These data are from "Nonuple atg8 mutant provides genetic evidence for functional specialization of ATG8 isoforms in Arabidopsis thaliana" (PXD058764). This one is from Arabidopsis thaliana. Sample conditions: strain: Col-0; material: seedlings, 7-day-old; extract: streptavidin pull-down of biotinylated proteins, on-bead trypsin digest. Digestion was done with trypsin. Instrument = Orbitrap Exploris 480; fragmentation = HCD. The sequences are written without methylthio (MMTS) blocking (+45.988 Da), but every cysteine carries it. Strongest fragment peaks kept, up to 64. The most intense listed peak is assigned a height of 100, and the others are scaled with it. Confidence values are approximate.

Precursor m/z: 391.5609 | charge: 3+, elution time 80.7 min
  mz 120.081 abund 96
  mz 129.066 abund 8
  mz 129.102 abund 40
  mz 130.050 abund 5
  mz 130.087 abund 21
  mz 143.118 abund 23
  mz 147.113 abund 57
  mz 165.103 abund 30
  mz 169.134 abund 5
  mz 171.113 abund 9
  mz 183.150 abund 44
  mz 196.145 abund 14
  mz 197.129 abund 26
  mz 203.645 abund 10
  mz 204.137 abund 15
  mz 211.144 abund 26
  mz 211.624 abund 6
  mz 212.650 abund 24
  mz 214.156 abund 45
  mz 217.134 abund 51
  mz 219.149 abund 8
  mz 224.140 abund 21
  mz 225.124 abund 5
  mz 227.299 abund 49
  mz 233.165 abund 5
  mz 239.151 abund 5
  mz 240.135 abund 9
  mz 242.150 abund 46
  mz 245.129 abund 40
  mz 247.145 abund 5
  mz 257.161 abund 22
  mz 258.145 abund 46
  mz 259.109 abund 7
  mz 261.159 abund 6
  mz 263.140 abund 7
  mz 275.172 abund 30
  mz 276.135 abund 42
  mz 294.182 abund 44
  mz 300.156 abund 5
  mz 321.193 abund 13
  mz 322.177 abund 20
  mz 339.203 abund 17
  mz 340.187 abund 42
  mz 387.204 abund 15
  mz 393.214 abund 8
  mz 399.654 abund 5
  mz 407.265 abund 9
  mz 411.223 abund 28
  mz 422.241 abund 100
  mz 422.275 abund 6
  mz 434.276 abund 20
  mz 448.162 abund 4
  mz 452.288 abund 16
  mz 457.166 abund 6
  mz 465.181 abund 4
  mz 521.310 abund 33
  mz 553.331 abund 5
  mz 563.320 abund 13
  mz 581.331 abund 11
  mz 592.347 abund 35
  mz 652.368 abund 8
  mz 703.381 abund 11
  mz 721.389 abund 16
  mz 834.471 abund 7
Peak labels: 147.113 y1+ +K | 275.172 y2+ +Q | 422.241 y3+ +F | 211.624 y3++ | 521.310 y4+ +V | 261.159 y4++ | 592.347 y5+ +A | 721.389 y6+ +E | 834.471 y7+ +I | 242.150 b2+ +QI | 339.203 b3+ +P | 452.288 b4+ +I | 581.331 b5+ +E | 652.368 b6+ +A | 129.102 y1-H2O+ | 130.087 y1-NH3+ | 257.161 y2-H2O+ | 258.145 y2-NH3+ | 703.381 y6-H2O+ | 224.140 b2-H2O+ | 225.124 b2-NH3+ | 321.193 b3-H2O+ | 322.177 b3-NH3+ | 434.276 b4-H2O+ | 563.320 b5-H2O+ | 214.156 a2+ | 143.118 int. AV-CO | 171.113 int. AV | 183.150 int. IP-CO | 211.144 int. IP | 219.149 int. VF-CO | 247.145 int. VF | 276.135 int. FQ | 300.156 int. EAV | 340.187 int. PIE | 411.223 int. PIEA | 120.081 immonium F
Best candidate: QIPIEAVFQK, secure, 99%
Formula: C55H89N13O15; Explained intensity: 70%; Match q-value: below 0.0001; Precursor neutral mass: 1171.661 Da; Residues whose order the peaks leave open: Q1-I2